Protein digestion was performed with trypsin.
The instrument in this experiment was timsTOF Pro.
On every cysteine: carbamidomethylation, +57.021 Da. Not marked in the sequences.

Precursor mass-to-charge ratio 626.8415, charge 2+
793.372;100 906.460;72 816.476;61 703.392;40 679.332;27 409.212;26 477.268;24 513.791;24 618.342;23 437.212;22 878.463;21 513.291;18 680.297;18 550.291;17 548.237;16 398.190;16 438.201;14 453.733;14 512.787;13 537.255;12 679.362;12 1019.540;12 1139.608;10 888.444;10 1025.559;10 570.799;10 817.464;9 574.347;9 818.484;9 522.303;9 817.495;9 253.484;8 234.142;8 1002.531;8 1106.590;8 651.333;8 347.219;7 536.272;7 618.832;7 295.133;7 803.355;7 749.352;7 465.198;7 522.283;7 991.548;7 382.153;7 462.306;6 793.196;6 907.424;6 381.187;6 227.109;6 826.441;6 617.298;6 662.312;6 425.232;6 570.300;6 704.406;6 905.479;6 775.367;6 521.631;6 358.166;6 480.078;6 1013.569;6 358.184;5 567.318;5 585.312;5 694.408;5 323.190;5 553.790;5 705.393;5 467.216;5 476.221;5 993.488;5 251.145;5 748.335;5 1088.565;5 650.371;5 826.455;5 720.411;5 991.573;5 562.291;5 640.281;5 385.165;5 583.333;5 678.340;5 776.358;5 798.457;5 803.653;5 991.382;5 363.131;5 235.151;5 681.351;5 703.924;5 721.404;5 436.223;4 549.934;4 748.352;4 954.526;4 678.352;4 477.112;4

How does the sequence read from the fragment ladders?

The precursor, m/z 626.8415 with charge state 2+, has neutral mass 1251.668 Da.

Reading the y ions from the C-terminus, with water plus a proton (19.018) as the start:
y2 234.142: +215.124 = a gap consistent with K + S
y3 347.219: +113.077 = L/I
y5 574.347: +227.128 = a gap consistent with A + R, or L/I + N, or Q + V
y6 703.392: +129.045 = E
y7 816.476: +113.084 = L/I
y 1139.608: +323.132 = a gap consistent with H + W
Gap from the last y ion to MH+: 113.07 = L/I

b ions: N-terminus first, starting mass one proton (1.007):
b 437.212: +436.205 = a gap that this step does not resolve
b 550.291: +113.079 = L/I
b 679.332: +129.041 = E
b 793.372: +114.040 = N
b 906.460: +113.088 = L/I
b 1019.540: +113.080 = L/I
b 1106.590: +87.050 = S
From the end of the b ladder to the whole peptide (MH+, less water): 128.08 = K

The steps fix L[323.132]LENLLSK, where a mass stands for residues that they leave open. Read L as L or I.

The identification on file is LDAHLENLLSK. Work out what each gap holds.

DAH accounts for the 323.132 gap (calc. 323.123).
Calculated mass 1251.682 Da; observed 1251.668 Da.

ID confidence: high
Assigned peaks: 234.142 (y2); 347.219 (y3); 574.347 (y5); 703.392 (y6); 816.476 (y7); 477.268 (y8^2+); 512.787 (y9^2+); 1139.608 (y10); 570.300 (y10^2+); 437.212 (b4); 550.291 (b5); 679.332 (b6); 793.372 (b7); 906.460 (b8); 453.733 (b8^2+); 1019.540 (b9); 1106.590 (b10); 553.790 (b10^2+); 798.457 (y7-H2O); 775.367 (b7-H2O); 776.358 (b7-NH3); 888.444 (b8-H2O); 1088.565 (b10-H2O); 409.212 (a4); 878.463 (a8); 991.548 (a9)